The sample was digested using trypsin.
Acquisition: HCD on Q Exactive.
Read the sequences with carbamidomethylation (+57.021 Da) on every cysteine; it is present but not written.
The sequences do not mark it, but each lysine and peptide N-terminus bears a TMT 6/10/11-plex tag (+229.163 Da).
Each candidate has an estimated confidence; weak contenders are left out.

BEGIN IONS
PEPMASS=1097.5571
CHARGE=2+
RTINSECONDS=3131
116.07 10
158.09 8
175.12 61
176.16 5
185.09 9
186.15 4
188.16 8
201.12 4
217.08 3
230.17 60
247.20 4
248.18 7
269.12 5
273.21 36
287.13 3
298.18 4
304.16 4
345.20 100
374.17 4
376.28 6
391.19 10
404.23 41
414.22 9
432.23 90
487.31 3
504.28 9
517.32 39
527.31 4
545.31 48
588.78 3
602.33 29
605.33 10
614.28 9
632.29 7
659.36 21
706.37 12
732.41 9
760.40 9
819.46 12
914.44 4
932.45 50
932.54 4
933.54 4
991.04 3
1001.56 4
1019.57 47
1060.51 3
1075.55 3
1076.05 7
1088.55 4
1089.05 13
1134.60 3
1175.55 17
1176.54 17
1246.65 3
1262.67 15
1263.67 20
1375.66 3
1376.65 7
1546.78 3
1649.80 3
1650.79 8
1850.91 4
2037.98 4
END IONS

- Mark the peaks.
  175.12 y1 +R | 304.16 y2 +E | 391.19 y3 +S | 504.28 y4 +L | 605.33 y5 +T | 706.37 y6 +T | 819.46 y7 +L | 932.54 y8 +L | 1019.57 y9 +S | 1134.60 y10 +D | 1649.80 y16 | 345.20 b1 +D | 432.23 b2 +S | 545.31 b3 +I | 602.33 b4 +G | 659.36 b5 +G | 760.40 b6 +T | 932.45 b8 +GD | 1060.51 b9 +Q | 1175.55 b10 +D | 1375.66 b12 +SL | 158.09 y1-NH3 | 287.13 y2-NH3 | 374.17 y3-NH3 | 1001.56 y9-H2O | 414.22 b2-H2O | 527.31 b3-H2O | 914.44 b8-H2O | 404.23 a2 | 517.32 a3 | 732.41 a6 | 1088.55 parent-H2O++ | 1089.05 parent-NH3++ | 201.12 int. SI | 217.08 int. SE | 230.17 intact tag | 1176.54 b10 13C

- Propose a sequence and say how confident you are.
  DSIGGTGDQDSLLTTLSER, firm, 99%

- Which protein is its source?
  Unconventional myosin-XVIIIa (Myo18a, A0A4Y5WWJ7), residues 2008 to 2026.

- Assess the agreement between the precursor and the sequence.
  Referenced to the computed m/z of 1097.5555, the error is +1.5 ppm.